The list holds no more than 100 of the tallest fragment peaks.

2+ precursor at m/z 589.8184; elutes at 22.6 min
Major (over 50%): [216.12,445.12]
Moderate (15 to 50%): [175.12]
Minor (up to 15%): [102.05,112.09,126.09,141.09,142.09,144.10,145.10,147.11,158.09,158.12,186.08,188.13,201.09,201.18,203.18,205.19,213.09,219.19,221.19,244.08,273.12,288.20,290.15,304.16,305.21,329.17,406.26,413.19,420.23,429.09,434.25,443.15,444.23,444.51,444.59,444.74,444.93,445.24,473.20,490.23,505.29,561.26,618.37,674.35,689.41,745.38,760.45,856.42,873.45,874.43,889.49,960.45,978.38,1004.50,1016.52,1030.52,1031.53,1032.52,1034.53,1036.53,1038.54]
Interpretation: (itraq8)-EALAAEDR
Reliability: secure, 99%
Close rivals: none
Calculated mass: 1177.6246 Da | Share of listed intensity explained: 22% | Bond coverage: 7 of 7 | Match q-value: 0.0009
Assignments: 102.05 (imm(E)) | 112.09 (imm(R-NH3)) | 158.09 (y1-NH3) | 175.12 (y1) | 273.12 (y2-NH3) | 290.15 (y2) | 305.21 (cleaved tag) | 406.26 (a1) | 434.25 (b1) | 473.20 (y4-NH3) | 490.23 (y4) | 505.29 (b2) | 561.26 (y5) | 618.37 (b3) | 674.35 (y6) | 689.41 (b4) | 745.38 (y7) | 760.45 (b5) | 889.49 (b6)

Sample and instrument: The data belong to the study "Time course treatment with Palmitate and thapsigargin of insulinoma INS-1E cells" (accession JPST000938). The specimen is from Rattus rattus. Sample details: material: INS-1E insulinoma cells; strain: INS-1E. The proteins were cleaved with trypsin. Note that the data were acquired on LTQ Orbitrap Velos with HCD fragmentation.